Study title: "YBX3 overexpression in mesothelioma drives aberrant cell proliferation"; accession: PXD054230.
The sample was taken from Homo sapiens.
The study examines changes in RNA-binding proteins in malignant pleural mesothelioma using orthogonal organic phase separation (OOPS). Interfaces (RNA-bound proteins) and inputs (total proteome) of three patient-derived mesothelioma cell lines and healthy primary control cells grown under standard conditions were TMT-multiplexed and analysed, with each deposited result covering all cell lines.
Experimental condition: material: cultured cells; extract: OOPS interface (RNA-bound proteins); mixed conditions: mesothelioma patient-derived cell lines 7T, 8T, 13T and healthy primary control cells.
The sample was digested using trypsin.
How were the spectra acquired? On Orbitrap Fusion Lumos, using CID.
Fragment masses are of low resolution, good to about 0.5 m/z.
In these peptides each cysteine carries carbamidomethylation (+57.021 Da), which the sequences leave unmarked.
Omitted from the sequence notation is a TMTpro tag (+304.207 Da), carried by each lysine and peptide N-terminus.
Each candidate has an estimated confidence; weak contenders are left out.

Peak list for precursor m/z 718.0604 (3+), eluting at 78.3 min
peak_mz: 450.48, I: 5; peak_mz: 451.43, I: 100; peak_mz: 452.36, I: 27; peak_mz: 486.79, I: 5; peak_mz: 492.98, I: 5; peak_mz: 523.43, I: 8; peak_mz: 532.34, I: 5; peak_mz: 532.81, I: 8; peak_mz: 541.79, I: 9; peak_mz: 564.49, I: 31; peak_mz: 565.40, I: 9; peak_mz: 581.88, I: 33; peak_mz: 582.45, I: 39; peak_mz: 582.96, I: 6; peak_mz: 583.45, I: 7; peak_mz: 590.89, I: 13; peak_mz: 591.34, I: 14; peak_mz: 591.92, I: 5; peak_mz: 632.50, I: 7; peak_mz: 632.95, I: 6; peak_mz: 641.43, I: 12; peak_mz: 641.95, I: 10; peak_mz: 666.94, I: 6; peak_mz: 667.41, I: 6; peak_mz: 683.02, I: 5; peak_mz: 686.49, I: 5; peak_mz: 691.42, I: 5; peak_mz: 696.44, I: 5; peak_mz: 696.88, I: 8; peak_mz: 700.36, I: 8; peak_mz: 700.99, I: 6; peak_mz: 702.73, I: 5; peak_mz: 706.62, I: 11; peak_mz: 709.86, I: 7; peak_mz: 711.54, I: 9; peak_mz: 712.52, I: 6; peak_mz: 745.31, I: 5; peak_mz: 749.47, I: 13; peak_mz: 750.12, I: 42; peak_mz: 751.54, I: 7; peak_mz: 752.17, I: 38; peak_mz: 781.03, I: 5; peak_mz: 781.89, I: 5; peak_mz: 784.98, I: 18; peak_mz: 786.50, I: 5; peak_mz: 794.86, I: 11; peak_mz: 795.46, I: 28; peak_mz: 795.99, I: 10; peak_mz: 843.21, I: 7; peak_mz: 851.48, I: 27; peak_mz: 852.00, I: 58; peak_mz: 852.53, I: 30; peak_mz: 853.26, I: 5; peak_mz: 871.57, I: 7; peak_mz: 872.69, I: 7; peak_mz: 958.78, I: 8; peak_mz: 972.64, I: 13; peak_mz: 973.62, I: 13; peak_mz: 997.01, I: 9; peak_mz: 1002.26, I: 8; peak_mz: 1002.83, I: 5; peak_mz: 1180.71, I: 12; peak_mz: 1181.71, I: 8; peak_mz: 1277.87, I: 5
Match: QYQAGQTVTCFLK
ID confidence: very high, 99%
Alternative assignments: none found
PTMs: only the fixed ones
Calculated mass: 2151.1644 Da
Cleavages seen: 7 of 12
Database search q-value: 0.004
Protein match: Protein RRP5 homolog (PDCD11, Q14690)
Position in protein: 1145-1157
Order not fixed by the main ion series: Q1-A4, Q6-V8
Interpreted peaks:
451.43 y1
452.36 y1 M+1
532.34 b7-H2O++
564.49 y2
565.40 y2 M+1
581.88 b8-H2O++
590.89 b8++
641.43 b9++
696.44 a3
711.54 y3
794.86 b11++
795.46 b4
851.48 b12++ or y12-H2O++
852.53 b5
871.57 y4
972.64 y5
1180.71 b8
1181.71 b8 M+1